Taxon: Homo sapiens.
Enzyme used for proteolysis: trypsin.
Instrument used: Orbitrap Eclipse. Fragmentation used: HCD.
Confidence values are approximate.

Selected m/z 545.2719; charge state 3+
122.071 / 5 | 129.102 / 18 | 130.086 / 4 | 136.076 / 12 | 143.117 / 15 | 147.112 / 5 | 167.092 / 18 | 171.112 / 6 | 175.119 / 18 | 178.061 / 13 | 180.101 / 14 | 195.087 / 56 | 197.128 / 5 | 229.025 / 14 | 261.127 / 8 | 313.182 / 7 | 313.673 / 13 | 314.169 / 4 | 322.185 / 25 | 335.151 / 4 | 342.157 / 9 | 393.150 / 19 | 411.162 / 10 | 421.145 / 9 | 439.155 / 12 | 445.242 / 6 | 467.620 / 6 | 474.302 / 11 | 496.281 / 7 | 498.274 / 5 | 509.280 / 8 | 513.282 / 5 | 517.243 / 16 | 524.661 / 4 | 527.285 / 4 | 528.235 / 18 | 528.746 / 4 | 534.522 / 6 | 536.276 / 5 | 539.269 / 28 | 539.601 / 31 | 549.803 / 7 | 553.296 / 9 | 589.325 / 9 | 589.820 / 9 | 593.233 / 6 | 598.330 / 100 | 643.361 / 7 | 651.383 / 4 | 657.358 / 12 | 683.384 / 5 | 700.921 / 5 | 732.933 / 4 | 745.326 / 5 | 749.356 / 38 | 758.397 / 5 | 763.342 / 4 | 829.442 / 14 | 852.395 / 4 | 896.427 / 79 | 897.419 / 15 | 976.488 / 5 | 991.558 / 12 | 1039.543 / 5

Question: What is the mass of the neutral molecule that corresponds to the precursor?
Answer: 1632.794 Da, where the mass equals 3 times (m/z − 1.00728).

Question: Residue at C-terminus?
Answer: R (arginine).

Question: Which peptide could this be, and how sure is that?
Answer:
- EGDHPGGLLDQPSRR | secure

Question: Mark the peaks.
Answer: 175.119 (y1), 313.182 (y5-H2O^2), 313.673 (y5-NH3^2), 322.185 (y5^2), 411.162 (a4), 421.145 (b4-H2O), 439.155 (b4), 498.274 (y4-NH3), 539.269 (precursor-H2O^3), 539.601 (precursor-NH3^3), 549.803 (y10^2), 553.296 (int(PGGLLD)), 589.325 (y11-H2O^2), 589.820 (y11-NH3^2), 593.233 (b6), 598.330 (y11^2), 643.361 (y5), 745.326 (b8-H2O), 758.397 (y6), 763.342 (b8)
Probably co-isolated: GHFC(cam)DVTVR, charge 2, m/z 545.76; its peaks: 195.087 (b2), 342.157 (b3), 474.302 (y4), 749.356 (y6), 896.427 (y7)